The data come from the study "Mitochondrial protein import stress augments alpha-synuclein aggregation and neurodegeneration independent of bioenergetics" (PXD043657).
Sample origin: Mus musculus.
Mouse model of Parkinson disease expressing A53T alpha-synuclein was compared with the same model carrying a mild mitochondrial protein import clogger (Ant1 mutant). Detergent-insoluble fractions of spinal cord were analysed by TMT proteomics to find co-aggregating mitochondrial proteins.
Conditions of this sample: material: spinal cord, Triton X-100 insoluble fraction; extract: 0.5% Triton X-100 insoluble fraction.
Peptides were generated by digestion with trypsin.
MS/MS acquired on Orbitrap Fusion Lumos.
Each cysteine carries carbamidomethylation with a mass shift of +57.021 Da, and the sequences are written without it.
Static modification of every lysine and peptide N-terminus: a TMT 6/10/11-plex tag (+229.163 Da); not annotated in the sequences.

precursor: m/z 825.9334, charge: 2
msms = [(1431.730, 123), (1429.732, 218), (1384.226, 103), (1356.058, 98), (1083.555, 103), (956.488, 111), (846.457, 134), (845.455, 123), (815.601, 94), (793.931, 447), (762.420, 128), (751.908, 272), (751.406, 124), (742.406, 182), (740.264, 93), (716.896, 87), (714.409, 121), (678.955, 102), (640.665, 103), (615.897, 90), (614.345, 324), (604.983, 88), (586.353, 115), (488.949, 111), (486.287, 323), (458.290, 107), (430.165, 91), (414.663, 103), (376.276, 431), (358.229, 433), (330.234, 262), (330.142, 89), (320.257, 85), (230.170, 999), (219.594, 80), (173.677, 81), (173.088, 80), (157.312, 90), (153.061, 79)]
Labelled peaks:
- 230.170: intact tag
- 793.931: prec-CH4SO(2+)
- 358.229: b1
- 376.276: y1
- 614.345: b3
- 486.287: b2
- 330.234: a1
- 742.406: b4
- 762.420: y4
- 845.455: y5-CH4SO
- 714.409: a4
- 586.353: a3
- 458.290: a2
Candidates:
* QQQQM[Oxidation]EQEK: near certain, 99%
Formula: C62[13C]8H117N17[15N]2O24S; Monoisotopic mass: 1649.8449 Da; Bonds covered: 6 of 8; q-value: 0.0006; Protein match: Plectin (Plec, Q9QXS1); Organism: Mus musculus